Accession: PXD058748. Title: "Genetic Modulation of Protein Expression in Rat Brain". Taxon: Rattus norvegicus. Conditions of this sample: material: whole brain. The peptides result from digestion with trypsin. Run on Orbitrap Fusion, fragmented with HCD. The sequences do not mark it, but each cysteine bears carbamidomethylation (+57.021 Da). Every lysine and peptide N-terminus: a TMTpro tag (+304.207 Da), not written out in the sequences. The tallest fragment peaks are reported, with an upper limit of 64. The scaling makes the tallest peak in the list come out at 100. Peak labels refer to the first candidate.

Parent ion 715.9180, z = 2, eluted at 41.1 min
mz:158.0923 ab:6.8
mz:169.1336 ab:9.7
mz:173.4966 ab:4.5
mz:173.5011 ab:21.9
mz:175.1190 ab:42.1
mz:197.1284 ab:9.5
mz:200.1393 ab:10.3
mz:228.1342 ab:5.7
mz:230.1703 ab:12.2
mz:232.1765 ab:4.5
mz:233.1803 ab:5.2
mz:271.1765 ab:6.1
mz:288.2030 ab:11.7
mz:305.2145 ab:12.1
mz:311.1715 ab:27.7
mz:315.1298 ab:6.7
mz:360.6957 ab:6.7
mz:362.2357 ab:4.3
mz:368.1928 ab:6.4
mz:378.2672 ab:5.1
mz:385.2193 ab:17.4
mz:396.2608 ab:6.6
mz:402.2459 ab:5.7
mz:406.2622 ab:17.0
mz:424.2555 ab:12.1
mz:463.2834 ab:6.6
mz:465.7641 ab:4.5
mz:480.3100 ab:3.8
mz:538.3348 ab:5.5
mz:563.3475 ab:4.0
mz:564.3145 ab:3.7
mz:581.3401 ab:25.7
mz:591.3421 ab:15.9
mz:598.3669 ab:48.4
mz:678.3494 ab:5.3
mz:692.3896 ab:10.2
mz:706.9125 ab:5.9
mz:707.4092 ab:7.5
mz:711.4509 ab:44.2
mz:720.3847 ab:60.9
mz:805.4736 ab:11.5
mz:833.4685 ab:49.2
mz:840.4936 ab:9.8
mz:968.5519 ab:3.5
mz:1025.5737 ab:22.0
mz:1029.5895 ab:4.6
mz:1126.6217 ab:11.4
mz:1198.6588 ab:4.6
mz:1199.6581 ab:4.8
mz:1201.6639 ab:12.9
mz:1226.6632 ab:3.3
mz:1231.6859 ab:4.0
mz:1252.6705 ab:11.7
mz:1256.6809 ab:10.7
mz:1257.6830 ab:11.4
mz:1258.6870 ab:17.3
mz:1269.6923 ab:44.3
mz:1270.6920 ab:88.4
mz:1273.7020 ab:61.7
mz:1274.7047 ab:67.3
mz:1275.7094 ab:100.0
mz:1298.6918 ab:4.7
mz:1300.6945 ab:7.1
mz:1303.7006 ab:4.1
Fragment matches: 175.1190 -> y1 +R | 288.2030 -> y2 +L | 402.2459 -> y3 +N | 598.3669 -> y5 +PV | 711.4509 -> y6 +I | 840.4936 -> y7 +E | 968.5519 -> y8 +Q | 1025.5737 -> y9 +G | 406.2622 -> b1 +T | 463.2834 -> b2 +G | 591.3421 -> b3 +Q | 720.3847 -> b4 +E | 833.4685 -> b5 +I | 1029.5895 -> b7 +PV | 158.0923 -> y1-NH3 | 271.1765 -> y2-NH3 | 385.2193 -> y3-NH3 | 581.3401 -> y5-NH3 | 378.2672 -> a1 | 563.3475 -> a3 | 692.3896 -> a4 | 805.4736 -> a5 | 706.9125 -> parent-H2O²⁺ | 707.4092 -> parent-NH3²⁺ | 311.1715 -> int PVN | 315.1298 -> int GQE | 424.2555 -> int IPVN | 305.2145 -> intact tag
Top candidate: TGQEIPVNLR - 99%
Mods: only the fixed ones
Molecular formula: C56[13C]7H108N16[15N]2O19
Calculated monoisotopic mass: 1429.8214 Da
Error: +0.1 ppm
Share of listed intensity explained: 45%
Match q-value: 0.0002
Protein match: Cytosolic non-specific dipeptidase (Cndp2, Q6Q0N1)
Location: 150-159
Observed mass: 1429.821 Da
Order taken from the database: P6-V7